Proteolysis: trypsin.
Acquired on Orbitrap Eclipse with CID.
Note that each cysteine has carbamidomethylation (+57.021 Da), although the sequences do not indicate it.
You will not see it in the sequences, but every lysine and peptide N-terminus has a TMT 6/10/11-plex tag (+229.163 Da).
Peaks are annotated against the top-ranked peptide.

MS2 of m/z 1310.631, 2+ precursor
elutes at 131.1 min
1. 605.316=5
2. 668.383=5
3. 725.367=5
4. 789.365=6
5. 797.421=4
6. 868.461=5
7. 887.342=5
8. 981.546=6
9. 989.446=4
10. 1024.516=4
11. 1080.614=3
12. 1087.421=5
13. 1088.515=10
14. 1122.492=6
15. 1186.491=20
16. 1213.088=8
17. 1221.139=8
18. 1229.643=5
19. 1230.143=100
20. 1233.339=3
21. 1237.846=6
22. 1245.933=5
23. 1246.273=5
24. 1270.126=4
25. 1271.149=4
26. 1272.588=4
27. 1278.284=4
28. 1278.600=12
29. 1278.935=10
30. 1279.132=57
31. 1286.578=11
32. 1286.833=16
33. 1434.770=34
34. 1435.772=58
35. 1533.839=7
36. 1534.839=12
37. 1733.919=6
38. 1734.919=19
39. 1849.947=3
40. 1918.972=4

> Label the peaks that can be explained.
668.383: y3 +YEK, 797.421: y4 +E, 868.461: y5 +A, 981.546: y6 +L, 1080.614: y7 +V, 1434.770: y10 +PQE, 1533.839: y11 +V, 1733.919: y13 +AE, 605.316: b3 +M(+15.99)LD, 887.342: b5 +S(+79.97)D, 1087.421: b7 +AE, 1186.491: b8 +V, 789.365: b5-H3PO4, 989.446: b7-H3PO4, 1088.515: b8-H3PO4, 1122.492: b8-CH4SO, 1435.772: y10 13C, 1534.839: y11 13C

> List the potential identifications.
1) M(+15.99)LDS(+79.97)DAEVPQEVLAEYEK (prob. 99%)

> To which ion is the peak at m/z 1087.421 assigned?
That's b7 at m/z 1087.421, in other words the first 7 residues (MLDSDAE), charge 1+.